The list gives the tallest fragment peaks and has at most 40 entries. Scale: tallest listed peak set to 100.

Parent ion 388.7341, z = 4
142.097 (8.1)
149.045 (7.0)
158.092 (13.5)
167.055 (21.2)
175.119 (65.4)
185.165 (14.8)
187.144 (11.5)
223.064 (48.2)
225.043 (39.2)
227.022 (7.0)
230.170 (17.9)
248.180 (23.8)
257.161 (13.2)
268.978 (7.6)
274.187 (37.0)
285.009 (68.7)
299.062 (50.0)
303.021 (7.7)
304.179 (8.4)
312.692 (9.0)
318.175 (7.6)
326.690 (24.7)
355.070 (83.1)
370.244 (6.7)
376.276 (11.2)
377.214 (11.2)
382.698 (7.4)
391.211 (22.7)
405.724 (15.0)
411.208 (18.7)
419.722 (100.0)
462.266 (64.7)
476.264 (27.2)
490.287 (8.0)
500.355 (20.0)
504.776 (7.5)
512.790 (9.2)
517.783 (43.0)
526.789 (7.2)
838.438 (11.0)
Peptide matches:
#1 (+229.16)-REHEGITILVR (prob. 99%)
Modified residues: a TMT 6/10/11-plex tag on the N-terminus
Elemental formula: C65[13C]4H119N20[15N]O19
Monoisotopic mass: 1550.9096 Da
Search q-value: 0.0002
Protein's organism: Homo sapiens
Order not shown by the fragments: R1-H3
Ion assignments:
142.097 (8.1) ?
149.045 (7.0) ?
158.092 (13.5) y_1-NH3
167.055 (21.2) ?
175.119 (65.4) y_1
185.165 (14.8) ?
187.144 (11.5) ?
223.064 (48.2) ?
225.043 (39.2) ?
227.022 (7.0) ?
230.170 (17.9) cleaved tag
248.180 (23.8) ?
257.161 (13.2) y_2-NH3
268.978 (7.6) ?
274.187 (37.0) y_2
285.009 (68.7) ?
299.062 (50.0) ?
303.021 (7.7) ?
304.179 (8.4) ?
312.692 (9.0) ?
318.175 (7.6) b_3-NH3++
326.690 (24.7) b_3++
355.070 (83.1) ?
370.244 (6.7) y_3-NH3
376.276 (11.2) ?
377.214 (11.2) ?
382.698 (7.4) b_4-NH3++
391.211 (22.7) b_4++
405.724 (15.0) ?
411.208 (18.7) b_5-NH3++
419.722 (100.0) b_5++
462.266 (64.7) ?
476.264 (27.2) b_6++
490.287 (8.0) ?
500.355 (20.0) y_4
504.776 (7.5) ?
512.790 (9.2) ?
517.783 (43.0) b_7-H2O++
526.789 (7.2) b_7++
838.438 (11.0) b_5

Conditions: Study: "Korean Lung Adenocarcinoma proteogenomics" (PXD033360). The sample originates from Homo sapiens. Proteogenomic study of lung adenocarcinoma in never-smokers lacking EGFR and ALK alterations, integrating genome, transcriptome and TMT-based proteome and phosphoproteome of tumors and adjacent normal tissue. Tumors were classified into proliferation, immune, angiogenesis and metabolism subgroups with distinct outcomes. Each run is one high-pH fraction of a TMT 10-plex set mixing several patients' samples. Recorded for this sample: material: lung tissue; clinical group: never-smoker lung adenocarcinoma without EGFR or ALK alteration; extract: tryptic peptides, high-pH reversed-phase fraction, global proteome; fraction: 10. Cleaved with trypsin. Run on Q Exactive, fragmented with HCD.